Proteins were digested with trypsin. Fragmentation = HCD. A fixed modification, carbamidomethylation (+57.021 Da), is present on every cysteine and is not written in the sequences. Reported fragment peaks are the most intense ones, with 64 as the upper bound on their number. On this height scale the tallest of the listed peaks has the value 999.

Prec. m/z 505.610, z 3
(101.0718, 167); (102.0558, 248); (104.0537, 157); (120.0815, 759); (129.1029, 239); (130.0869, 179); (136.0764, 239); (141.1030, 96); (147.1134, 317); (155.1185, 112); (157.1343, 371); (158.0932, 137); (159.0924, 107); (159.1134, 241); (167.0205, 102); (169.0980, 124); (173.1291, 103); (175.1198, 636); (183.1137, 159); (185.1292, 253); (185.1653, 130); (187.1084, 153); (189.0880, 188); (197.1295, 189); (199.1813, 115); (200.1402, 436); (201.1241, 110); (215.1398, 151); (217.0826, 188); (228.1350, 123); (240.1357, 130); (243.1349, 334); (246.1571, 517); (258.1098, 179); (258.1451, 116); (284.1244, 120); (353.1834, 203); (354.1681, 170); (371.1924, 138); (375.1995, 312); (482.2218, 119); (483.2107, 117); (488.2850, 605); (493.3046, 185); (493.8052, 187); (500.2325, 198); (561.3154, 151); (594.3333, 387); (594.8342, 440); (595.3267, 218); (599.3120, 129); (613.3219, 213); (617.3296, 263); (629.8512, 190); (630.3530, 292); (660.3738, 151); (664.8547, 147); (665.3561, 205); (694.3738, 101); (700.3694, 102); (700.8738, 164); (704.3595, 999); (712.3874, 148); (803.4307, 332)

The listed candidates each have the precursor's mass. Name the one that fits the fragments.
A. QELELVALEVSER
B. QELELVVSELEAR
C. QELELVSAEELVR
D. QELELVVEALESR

It is B, QELELVVSELEAR. b and y ion matches: 7 for A, 12 for B, 7 for C and 8 for D.

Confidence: firm
Matched peaks: {"a1": 101.0718, "imm(E)": 102.0558, "y1-17": 158.0932, "y1": 175.1198, "y2": 246.1571, "b2": 258.1098, "b3-18": 353.1834, "b3-17": 354.1681, "b3": 371.1924, "y3": 375.1995, "b4-18": 482.2218, "b4-17": 483.2107, "y4": 488.2850, "b4": 500.2325, "y5-18": 599.3120, "b5": 613.3219, "y5": 617.3296, "b6-18": 694.3738, "y6": 704.3595, "b6": 712.3874, "y7": 803.4307}